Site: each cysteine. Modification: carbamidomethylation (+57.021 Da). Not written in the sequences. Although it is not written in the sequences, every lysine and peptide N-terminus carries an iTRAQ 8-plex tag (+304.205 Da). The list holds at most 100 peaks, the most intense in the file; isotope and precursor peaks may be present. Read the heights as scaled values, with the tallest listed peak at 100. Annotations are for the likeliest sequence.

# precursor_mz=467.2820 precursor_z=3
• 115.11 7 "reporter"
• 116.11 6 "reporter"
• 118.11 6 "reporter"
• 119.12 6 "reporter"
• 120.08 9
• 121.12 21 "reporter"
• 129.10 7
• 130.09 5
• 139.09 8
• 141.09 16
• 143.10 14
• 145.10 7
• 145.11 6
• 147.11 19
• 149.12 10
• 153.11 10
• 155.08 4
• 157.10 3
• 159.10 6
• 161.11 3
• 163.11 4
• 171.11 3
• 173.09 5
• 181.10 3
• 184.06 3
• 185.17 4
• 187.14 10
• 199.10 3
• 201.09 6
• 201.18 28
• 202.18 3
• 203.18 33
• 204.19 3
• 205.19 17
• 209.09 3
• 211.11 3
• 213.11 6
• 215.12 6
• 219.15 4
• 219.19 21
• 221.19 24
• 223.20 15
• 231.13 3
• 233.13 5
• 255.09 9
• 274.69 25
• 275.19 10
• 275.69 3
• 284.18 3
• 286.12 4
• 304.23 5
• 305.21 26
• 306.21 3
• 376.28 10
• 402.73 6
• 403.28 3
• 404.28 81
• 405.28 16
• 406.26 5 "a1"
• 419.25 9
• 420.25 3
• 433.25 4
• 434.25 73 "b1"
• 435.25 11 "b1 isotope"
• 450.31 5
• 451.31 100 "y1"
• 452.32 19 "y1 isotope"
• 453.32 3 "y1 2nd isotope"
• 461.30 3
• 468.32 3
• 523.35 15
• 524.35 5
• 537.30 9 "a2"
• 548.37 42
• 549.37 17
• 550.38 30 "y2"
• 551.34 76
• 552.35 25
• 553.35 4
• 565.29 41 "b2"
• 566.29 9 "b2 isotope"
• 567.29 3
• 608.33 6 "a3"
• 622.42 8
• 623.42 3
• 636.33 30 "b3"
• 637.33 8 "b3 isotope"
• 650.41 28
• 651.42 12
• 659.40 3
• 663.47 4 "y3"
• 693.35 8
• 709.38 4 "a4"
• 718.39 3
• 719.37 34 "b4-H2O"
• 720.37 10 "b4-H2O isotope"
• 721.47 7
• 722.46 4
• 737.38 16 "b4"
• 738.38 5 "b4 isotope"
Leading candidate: EMATLVK
Match probability: 0.98
Also possible: none
Modified residues: only the fixed ones | Formula: C48[13C]14H110N14[15N]2O17S | Calculated monoisotopic mass: 1398.8366 Da | Mass error: -8.9 ppm | Matched intensity: 36% | Observed mass: 1398.824 Da | Order not fixed by the main ion series: none

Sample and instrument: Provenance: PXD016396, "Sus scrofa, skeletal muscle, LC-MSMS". The sample was taken from Sus scrofa domesticus. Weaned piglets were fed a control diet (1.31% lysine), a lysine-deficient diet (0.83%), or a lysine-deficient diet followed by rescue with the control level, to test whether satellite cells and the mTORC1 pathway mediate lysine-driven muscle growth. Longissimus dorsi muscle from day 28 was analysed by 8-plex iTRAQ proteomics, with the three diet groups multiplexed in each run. Proteins were proteolysed with trypsin. The mass spectrometer used was Orbitrap Fusion, with HCD as the fragmentation method.